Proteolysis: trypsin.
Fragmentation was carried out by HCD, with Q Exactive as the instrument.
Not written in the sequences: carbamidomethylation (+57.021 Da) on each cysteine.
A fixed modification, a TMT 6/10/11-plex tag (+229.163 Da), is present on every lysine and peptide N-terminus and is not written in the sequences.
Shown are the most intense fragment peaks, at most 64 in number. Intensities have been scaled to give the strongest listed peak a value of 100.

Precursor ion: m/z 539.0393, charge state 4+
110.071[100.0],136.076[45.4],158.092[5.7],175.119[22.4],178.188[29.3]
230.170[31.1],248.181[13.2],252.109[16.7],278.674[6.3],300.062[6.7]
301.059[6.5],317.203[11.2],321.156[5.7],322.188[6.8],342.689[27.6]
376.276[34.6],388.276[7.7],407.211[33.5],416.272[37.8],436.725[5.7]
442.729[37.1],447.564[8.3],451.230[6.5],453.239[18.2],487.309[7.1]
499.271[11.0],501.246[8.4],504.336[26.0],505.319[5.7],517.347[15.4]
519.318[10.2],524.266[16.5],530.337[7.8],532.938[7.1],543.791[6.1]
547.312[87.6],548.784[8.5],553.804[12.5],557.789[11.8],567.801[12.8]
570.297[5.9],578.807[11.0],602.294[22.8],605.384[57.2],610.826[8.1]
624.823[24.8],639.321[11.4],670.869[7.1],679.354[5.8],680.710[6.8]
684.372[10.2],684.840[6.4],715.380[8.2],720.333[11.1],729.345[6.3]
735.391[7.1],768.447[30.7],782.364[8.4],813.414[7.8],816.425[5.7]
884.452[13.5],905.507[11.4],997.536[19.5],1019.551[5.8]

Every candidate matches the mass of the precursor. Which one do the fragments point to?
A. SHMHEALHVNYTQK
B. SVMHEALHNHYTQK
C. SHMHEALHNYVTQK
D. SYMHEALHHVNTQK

B - SVMHEALHNHYTQK. Match counts for b and y ions: 5 for A, 22 for B, 4 for C and 4 for D.

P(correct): 0.99
What each peak is: 376.276 y1, 504.336 y2, 605.384 y3, 768.447 y4, 905.507 y5, 1019.551 y6, 578.807 y7^2, 670.869 y9^2, 735.391 y10^2, 317.203 b1, 416.272 b2, 547.312 b3, 684.372 b4, 342.689 b4^2, 813.414 b5, 407.211 b5^2, 884.452 b6, 442.729 b6^2, 997.536 b7, 499.271 b7^2, 567.801 b8^2, 624.823 b9^2, 487.309 y2-17, 570.297 y7-17^2, 684.840 b10-17^2, 388.276 a2, 519.318 a3, 252.109 int(HN), 322.188 int(ALH), 451.230 int(HEAL), 110.071 immonium H, 136.076 immonium Y, 230.170 tag ion